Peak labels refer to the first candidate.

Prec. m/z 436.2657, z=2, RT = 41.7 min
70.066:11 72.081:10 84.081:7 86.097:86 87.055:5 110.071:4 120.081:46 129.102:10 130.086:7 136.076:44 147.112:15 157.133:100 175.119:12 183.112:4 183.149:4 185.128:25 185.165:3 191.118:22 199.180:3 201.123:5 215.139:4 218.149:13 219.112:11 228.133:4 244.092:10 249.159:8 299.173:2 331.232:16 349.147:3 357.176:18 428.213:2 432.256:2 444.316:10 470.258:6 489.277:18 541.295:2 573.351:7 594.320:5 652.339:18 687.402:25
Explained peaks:
84.081 imm(K-NH3)
86.097 imm(L/I)
87.055 imm(N)
129.102 y1-H2O+
130.086 y1-NH3+
147.112 y1+
157.133 a2+
185.128 b2+
201.123 y2-NH3+
218.149 y2+
228.133 int. LN
244.092 int. NE
299.173 b3+
331.232 y3+
357.176 int. LNE
428.213 b4+
444.316 y4+
470.258 int. LNEI
541.295 b5+
687.402 y6+
Call: ALNEILAK
Reliability: 0.99
Modified residues: none; Molecular formula: C39H70N10O12; Mass error: -0.7 ppm; Bonds covered: 6 of 7; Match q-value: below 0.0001; Source protein: hydroxyacylglutathione hydrolase (100118152, A0A7M7G347); Position in protein: 200-207; Taxon: Nasonia vitripennis; Observed mass: 870.517 Da

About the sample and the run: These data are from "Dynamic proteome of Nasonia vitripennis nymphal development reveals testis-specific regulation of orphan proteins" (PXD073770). organism=Nasonia vitripennis. The digesting enzyme was trypsin. MS/MS acquired on Q Exactive HF.